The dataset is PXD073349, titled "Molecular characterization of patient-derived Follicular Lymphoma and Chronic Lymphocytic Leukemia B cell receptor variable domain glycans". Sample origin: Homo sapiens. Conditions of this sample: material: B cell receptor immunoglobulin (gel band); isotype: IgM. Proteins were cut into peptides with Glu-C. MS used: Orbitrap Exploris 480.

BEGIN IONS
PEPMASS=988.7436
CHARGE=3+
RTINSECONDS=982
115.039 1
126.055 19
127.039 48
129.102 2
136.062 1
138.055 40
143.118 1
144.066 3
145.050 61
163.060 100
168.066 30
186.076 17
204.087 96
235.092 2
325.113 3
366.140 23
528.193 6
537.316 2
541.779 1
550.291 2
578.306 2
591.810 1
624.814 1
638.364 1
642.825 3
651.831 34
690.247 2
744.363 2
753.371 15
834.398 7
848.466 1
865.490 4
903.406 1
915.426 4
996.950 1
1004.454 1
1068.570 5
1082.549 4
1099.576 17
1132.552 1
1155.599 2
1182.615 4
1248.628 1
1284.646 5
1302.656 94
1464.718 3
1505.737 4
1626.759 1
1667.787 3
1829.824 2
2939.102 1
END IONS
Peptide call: AVKTHTN[Glycan:HexNAc2Hex9]ISE
Confidence: fairly confident
Modifications: an N-glycan of composition HexNAc2Hex9 on N7
Molecular formula: C116H194N16O72
Theoretical neutral mass: 2963.2011 Da
Mass error: +2.7 ppm
Bond coverage: 3 of 9
Matched peaks: HexNAc at 204.087; Y1 at 1302.656; HexNAc fragment at 138.055; Y1²⁺ at 651.831; HexNAc-2H2O at 168.066; HexHexNAc at 366.140; HexNAc-H2O at 186.076; Y0 at 1099.576; Y2²⁺ at 753.371; Y3²⁺ at 834.398; Hex2HexNAc at 528.193; Y2 at 1505.737; b8 at 865.490; Y4²⁺ at 915.426; HexNAc fragment at 144.066; Y3 at 1667.787; Y0²⁺ at 550.291; b5 at 537.316; y2 at 235.092; Y4 at 1829.824; b8-NH3 at 848.466; b6 at 638.364; a2 at 143.118